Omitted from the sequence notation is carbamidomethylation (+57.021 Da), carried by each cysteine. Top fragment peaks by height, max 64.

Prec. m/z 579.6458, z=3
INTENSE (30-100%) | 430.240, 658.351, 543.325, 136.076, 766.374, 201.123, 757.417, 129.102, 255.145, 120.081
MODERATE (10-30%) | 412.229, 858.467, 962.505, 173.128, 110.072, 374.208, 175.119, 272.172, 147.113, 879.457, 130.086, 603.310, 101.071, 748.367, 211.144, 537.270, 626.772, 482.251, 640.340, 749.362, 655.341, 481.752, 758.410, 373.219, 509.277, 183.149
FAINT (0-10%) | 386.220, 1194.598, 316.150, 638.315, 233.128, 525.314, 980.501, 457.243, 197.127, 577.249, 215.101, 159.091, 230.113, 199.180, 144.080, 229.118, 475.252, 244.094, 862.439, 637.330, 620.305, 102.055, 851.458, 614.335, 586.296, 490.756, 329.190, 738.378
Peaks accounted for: imm(Q) at 101.071; imm(Y) at 136.076; internal TV-CO at 173.128; y1 at 175.119; internal PL-CO at 183.149; internal TV at 201.123; internal PL at 211.144; internal VD at 215.101; internal DI at 229.118; internal TQ at 230.113; a2 at 233.128; y2-NH3 at 255.145; y2 at 272.172; internal TVD at 316.150; y3 at 373.219; b3 at 374.208; y4-H2O at 412.229; y4 at 430.240; internal PLYT at 475.252; a4 at 509.277; y5-H2O at 525.314; b4 at 537.270; y5 at 543.325; internal PLYTQ at 603.310; b5-H2O at 620.305; b5 at 638.315; y6-H2O at 640.340; y6 at 658.351; a6 at 738.378; b6-H2O at 748.367; y7 at 757.417; b6 at 766.374; y8 at 858.467; b7-NH3 at 862.439; b7 at 879.457; b8-H2O at 962.505; b8 at 980.501; b10 at 1194.598
Candidates:
#1 YPLYTQITVDIGTPR (0.95)
Mods: none
Chemical formula: C80H125N19O24
Intensity explained: 74%
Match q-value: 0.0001
Protein: Beta-1,4-galactosyltransferase 1 (B4galt1, P15535)
Location: 385-399

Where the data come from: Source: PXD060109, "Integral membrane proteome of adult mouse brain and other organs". Species sampled: Mus musculus. Conditions of this sample: genotype: wild type; material: intestine; extract: integral membrane fraction (carbonate-extracted); time: adult. Digestion protease: trypsin.